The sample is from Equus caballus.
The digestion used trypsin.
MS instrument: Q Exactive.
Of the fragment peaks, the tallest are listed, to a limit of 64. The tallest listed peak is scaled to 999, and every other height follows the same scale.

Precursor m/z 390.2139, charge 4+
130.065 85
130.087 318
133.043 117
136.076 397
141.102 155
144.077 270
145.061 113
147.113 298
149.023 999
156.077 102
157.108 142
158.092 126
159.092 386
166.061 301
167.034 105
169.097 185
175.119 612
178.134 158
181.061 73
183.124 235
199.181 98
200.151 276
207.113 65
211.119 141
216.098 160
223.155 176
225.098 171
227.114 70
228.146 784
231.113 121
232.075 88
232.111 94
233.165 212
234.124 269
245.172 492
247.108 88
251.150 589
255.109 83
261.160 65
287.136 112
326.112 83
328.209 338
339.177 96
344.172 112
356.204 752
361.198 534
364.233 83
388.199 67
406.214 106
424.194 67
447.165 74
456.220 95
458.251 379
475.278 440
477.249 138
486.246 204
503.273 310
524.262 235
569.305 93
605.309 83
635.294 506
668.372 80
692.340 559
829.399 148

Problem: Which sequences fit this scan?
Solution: RAQFILHSQAC[+57.0215]VK - 99%

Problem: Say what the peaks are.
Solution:
mz,ion
130.087,y1-NH3
133.043,immonium C(cam)
147.113,y1
200.151,a2
211.119,b2-NH3
228.146,b2
287.136,int(SQA)
328.209,a3
339.177,b3-NH3
356.204,b3
361.198,b9+++
364.233,int(ILH)
388.199,y3-H2O
406.214,y3
424.194,int(HSQA)
447.165,int(SQAC[+57.0215])
475.278,a4
477.249,y4
486.246,b4-NH3
503.273,b4
605.309,y5
692.340,y6
829.399,y7

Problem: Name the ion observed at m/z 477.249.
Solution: For m/z 477.249, the assignment is y4: the last 4 residues (ACVK), charge 1+.

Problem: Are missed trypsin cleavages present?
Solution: 1, after R1.

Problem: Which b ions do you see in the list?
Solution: b2, b3, b4 and b9.